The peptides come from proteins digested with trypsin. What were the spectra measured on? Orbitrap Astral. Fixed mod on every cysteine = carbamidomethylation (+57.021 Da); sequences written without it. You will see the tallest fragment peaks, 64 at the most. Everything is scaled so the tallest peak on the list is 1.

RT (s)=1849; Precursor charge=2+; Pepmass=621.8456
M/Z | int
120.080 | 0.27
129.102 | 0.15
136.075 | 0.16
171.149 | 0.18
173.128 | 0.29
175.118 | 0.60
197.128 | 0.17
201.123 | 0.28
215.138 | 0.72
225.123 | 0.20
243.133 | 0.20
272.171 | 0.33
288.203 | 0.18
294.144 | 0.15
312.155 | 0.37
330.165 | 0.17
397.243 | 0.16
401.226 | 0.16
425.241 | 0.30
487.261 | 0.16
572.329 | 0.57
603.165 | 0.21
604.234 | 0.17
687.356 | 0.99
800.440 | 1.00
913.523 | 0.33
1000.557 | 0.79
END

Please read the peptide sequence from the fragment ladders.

Precursor m/z 621.8456 at 2+ works out to 1241.677 Da neutral mass.

y series, read from the C-terminus, beginning at water plus a proton (19.018):
y1 175.118: +156.100 = R
y2 288.203: +113.085 = L/I
y4 572.329: +284.126 = maybe F + H; order not shown
y5 687.356: +115.027 = D
y6 800.440: +113.084 = L/I
y7 913.523: +113.083 = L/I
y8 1000.557: +87.034 = S
Final y -> MH+: 242.13 = maybe E + L/I, or K + N; order not shown

b ladder from the N-terminus, baseline proton = 1.007:
b2 243.133: +242.126 = maybe E + L/I, or K + N; order not shown
b3 330.165: +87.032 = S

These singly charged ions give only part of the sequence: [242.126]SLLD[284.126]LR. Read L as L or I.

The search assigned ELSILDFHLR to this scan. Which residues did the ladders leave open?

Gap 242.126 -> EL (242.127)
Gap 284.126 -> FH (284.127)
Calculated mass 1241.677 Da; observed 1241.677 Da.

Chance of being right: 0.99
Explained peaks: {"y(1)": 175.118, "y(2)": 288.203, "y(4)": 572.329, "y(5)": 687.356, "y(6)": 800.440, "y(7)": 913.523, "y(8)": 1000.557, "b(2)": 243.133, "b(3)": 330.165, "b(2)-H2O": 225.123, "b(3)-H2O": 312.155, "b(4)-H2O": 425.241, "a(2)": 215.138, "int(LS-CO)": 173.128, "int(LS)": 201.123, "immonium F": 120.080}